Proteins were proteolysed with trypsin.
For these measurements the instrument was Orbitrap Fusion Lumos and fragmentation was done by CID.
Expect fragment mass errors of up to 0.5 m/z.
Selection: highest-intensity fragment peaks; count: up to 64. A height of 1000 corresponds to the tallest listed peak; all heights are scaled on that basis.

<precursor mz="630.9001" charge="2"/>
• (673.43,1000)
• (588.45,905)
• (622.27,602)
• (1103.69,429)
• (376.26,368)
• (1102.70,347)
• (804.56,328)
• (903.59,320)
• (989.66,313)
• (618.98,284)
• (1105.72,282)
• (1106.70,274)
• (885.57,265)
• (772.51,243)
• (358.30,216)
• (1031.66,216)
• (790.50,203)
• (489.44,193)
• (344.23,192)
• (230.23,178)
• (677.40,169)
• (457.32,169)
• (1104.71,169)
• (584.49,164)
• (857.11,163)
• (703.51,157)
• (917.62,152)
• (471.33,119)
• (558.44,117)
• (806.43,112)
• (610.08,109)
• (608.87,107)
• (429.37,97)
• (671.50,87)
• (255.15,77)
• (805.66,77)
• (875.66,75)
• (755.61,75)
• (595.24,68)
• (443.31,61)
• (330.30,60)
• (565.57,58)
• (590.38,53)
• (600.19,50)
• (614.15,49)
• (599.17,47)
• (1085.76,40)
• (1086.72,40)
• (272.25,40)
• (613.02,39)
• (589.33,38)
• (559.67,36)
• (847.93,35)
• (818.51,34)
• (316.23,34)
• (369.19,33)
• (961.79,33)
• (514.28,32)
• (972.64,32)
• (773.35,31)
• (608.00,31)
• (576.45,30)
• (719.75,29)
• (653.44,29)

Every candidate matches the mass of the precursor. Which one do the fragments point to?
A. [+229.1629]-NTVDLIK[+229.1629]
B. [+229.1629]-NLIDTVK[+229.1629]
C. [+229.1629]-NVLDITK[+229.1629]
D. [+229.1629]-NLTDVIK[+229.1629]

Answer: D
The b and y ion matches total 6 for A, 7 for B, 8 for C and 12 for D.

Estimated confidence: near certain, 99%
Peak assignments: a1 (316.23) | b1 (344.23) | y1-H2O (358.30) | y1 (376.26) | a2 (429.37) | b2 (457.32) | y2-H2O (471.33) | y2 (489.44) | b3 (558.44) | y3 (588.45) | y3 iso1 (589.33) | parent-H2O++ (622.27) | b4 (673.43) | y4 (703.51) | b5 (772.51) | b5 iso1 (773.35) | y5 (804.56) | y5 iso1 (805.66) | b6 (885.57) | y6 (917.62)